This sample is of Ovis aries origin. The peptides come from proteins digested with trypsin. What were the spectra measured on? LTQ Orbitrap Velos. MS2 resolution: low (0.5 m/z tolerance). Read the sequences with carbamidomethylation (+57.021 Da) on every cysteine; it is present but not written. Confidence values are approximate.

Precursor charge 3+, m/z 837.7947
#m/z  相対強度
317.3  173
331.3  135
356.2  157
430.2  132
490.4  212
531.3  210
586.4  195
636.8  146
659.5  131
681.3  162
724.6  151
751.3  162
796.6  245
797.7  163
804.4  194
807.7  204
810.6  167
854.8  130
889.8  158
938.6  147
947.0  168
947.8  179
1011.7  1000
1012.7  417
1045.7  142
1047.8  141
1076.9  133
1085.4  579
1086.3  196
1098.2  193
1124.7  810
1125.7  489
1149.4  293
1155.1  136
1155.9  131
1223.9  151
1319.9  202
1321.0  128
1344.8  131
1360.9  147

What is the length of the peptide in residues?
A total of 22 residues.

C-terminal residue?
K, lysine.

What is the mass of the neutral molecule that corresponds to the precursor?
2510.362 Da, obtained as 3 × (m/z − 1.00728).

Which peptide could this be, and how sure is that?
ITKFENAFLSHVISQHQTLLGK
Confidence in the match: strong, 90%
Next best: ITKFENAFLSHVISQHQALLSK (very weak, 10%)
The fragments do not clearly separate these candidates.

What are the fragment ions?
- y3+, 317.3
- y5+, 531.3
- y6+, 659.5
- y7+, 796.6
- y10+, 1124.7
- y11+, 1223.9
- y12+, 1360.9
- y12++, 681.3
- y13++, 724.6
- y15++, 854.8
- y17++, 947.0
- y19++, 1085.4
- y20++, 1149.4
- b4+, 490.4
- b7+, 804.4
- b13++, 751.3
- b19++, 1098.2
- b20++, 1155.1
- y9+ or y18++, 1011.7
- y7+ isotope, 797.7
- y10+ isotope, 1125.7